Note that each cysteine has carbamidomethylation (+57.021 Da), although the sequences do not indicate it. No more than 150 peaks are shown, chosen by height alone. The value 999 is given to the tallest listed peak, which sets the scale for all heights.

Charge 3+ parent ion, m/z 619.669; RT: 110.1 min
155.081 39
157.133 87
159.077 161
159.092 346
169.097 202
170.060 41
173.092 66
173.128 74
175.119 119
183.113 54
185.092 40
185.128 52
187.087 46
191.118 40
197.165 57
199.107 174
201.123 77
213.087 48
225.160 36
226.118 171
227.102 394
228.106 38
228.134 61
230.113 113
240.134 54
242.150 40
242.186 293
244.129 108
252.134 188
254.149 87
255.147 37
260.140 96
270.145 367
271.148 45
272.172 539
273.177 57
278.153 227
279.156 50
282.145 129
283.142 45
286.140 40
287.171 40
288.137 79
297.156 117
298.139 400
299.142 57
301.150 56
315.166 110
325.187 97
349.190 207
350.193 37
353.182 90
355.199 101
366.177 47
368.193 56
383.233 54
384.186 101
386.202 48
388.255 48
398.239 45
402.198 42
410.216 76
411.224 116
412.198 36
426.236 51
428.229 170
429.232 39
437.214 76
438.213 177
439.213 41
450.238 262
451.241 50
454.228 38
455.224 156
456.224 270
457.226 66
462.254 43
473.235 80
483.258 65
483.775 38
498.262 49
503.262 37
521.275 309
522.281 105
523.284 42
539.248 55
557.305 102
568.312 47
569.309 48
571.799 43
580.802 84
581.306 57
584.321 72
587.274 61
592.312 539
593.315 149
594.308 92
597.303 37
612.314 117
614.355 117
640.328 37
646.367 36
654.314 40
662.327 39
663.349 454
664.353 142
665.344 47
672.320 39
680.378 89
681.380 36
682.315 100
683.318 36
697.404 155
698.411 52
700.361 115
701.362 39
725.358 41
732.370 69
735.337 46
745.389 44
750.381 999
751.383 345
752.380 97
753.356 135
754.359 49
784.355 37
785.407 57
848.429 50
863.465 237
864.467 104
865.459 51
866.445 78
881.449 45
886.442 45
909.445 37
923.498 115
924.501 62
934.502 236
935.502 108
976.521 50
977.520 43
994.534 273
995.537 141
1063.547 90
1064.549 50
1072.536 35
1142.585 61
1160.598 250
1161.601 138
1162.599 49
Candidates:
  LKPATWPEALSAAATAMK (0.99)
Mods: none
Elemental formula: C84H137N21O24S
Monoisotopic mass: 1855.9866 Da
Bonds covered: 12 of 17
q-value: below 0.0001
Source protein: NADH-quinone oxidoreductase (nuoG, Q5LPS5)
Position in protein: 295-312
Organism: Ruegeria pomeroyi
Measured neutral mass: 1855.985 Da
Order not shown by the fragments: L1-K2, P3-W6, M17-K18
Peak labels: int AT-H2O = 155.081 | int AL-CO = 157.133 | int SA = 159.077 | imm(W) = 159.092 | int PA = 169.097 | int AT = 173.092 | int LS-CO = 173.128 | int LS-H2O = 183.113 | int AL = 185.128 | int PE-CO = 199.107 | int LS = 201.123 | b2-NH3 = 225.160 | int AAT-H2O = 226.118 | int PE = 227.102 | int PE M+1 = 228.106 | int SAA = 230.113 | b2 = 242.186 | int AAT = 244.129 | y5-H2O 2+ = 252.134 | int TW-CO = 260.140 | int PAT = 270.145 | int PAT M+1 = 271.148 | y2 = 278.153 | y2 M+1 = 279.156 | int TW = 288.137 | int PEA = 298.139 | int PEA M+1 = 299.142 | int SAAA = 301.150 | int AAAT = 315.166 | y3 = 349.190 | y3 M+1 = 350.193 | int KPAT = 398.239 | int PEAL = 411.224 | y4 = 450.238 | y4 M+1 = 451.241 | int PATW = 456.224 | int PATW M+1 = 457.226 | b8 2+ = 462.254 | y5-H2O = 503.262 | y5 = 521.275 | y5 M+1 = 522.281 | y5 M+2 = 523.284 | y12-H2O 2+ = 571.799 | y12 2+ = 580.802 | y12 2+ M+1 = 581.306 | y6 = 592.312 | y6 M+1 = 593.315 | y7 = 663.349 | y7 M+1 = 664.353 | b6-NH3 = 680.378 | b6-NH3 M+1 = 681.380 | int PATWPE = 682.315 | int PATWPE M+1 = 683.318 | b6 = 697.404 | b6 M+1 = 698.411 | y8-H2O = 732.370 | y8 = 750.381 | y8 M+1 = 751.383 | y8 M+2 = 752.380 | y9 = 863.465 | y9 M+1 = 864.467 | b8 = 923.498 | b8 M+1 = 924.501 | y10 = 934.502 | y10 M+1 = 935.502 | b9-H2O = 976.521 | b9-H2O M+1 = 977.520 | b9 = 994.534 | b9 M+1 = 995.537 | y11 = 1063.547 | y11 M+1 = 1064.549 | y12-H2O = 1142.585 | y12 = 1160.598 | y12 M+1 = 1161.601 | y12 M+2 = 1162.599

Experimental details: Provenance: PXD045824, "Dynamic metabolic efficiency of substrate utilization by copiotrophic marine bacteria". Species listed for the study: Alteromonas macleodii and Ruegeria pomeroyi DSS-3. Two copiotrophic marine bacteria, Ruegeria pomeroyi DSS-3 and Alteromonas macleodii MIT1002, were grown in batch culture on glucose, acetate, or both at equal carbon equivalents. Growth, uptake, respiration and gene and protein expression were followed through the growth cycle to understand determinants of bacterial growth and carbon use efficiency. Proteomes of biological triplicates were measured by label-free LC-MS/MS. Sample conditions: strain: DSS-3; material: cells; medium: glucose + acetate. The protein sample was treated with trypsin for digestion. Acquired on Orbitrap Fusion.